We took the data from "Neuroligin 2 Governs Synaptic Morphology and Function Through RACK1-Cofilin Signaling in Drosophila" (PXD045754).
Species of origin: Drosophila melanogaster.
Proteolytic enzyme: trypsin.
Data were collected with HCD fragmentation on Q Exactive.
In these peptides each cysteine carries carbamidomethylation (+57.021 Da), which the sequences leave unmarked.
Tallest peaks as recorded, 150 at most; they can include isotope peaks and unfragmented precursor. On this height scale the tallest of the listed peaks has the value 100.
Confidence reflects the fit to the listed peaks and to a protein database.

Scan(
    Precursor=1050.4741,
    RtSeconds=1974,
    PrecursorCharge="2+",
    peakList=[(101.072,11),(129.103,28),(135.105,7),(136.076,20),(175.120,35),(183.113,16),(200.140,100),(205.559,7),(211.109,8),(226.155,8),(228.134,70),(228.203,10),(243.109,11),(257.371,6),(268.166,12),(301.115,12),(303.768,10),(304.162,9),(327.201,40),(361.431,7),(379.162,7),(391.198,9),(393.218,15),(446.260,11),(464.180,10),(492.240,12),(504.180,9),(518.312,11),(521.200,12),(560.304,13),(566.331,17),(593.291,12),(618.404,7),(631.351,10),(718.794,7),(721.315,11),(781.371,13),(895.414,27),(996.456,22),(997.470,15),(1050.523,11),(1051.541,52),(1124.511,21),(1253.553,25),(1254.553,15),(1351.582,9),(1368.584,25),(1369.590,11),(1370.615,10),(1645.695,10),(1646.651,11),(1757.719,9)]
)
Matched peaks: {"175.120": "y1", "304.162": "y2", "391.198": "y3", "492.240": "y4", "593.291": "y5", "781.371": "y7", "895.414": "y8", "996.456": "y9", "1124.511": "y10", "1253.553": "y11", "1368.584": "y12", "1645.695": "y14", "228.134": "b2", "327.201": "b3", "1351.582": "y12-NH3", "211.109": "b2-NH3", "200.140": "a2", "243.109": "int. QN", "521.200": "int. QNYD", "101.072": "Q immonium", "136.076": "Y immonium", "1254.553": "y11 13C", "1369.590": "y12 13C"}
Leading candidate: NLVQNYDEQTNSTTTSER (confidence 99%)
Chemical formula: C84H134N26O37; Precursor mass error: -3.2 ppm; Share of listed intensity explained: 59%; Bonds covered: 14 of 17; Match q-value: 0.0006; Residues the ladder does not order: N1-L2, N5-Y6, S12-T13